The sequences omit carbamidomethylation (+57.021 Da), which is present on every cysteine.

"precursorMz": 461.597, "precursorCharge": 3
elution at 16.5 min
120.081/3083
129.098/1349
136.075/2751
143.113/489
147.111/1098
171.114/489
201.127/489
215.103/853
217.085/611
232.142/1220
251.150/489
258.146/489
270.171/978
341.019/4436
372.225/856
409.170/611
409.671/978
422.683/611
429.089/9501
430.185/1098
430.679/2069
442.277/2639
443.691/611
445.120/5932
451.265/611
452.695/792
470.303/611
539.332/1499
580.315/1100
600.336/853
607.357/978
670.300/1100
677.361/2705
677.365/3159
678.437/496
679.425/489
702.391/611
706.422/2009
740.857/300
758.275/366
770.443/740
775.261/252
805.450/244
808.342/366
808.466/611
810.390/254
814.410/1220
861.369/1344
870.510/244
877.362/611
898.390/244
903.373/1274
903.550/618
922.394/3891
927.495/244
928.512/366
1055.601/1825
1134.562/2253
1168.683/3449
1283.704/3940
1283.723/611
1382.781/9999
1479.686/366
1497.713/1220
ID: VDIKLHPELYR
Est. probability: 99%
Mods: none | Explained intensity: 31% | Cleavages seen: 8 of 10 | Precursor neutral mass: 1381.769 Da | Order taken from the database: L9-R11
Peak annotations:
136.075 imm Y
215.103 b2
451.265 y3
580.315 y4
677.361 y5
706.422 b6
814.410 y6
927.495 y7
1055.601 y8
1168.683 y9
1283.704 y10
1382.781 precursor
Another precursor seems to contribute: AHSSMVGLDLPQK [z=3] - y1 147.111, y3 372.225, y5 600.336, b7 670.300, y7 770.443

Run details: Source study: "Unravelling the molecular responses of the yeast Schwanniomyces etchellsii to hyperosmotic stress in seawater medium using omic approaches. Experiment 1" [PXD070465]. Conditions of this sample: organism: Schwanniomyces etchellsii; strain: CECT 11406; material: yeast cells. The digesting enzyme was trypsin. The data come from TripleTOF 6600+.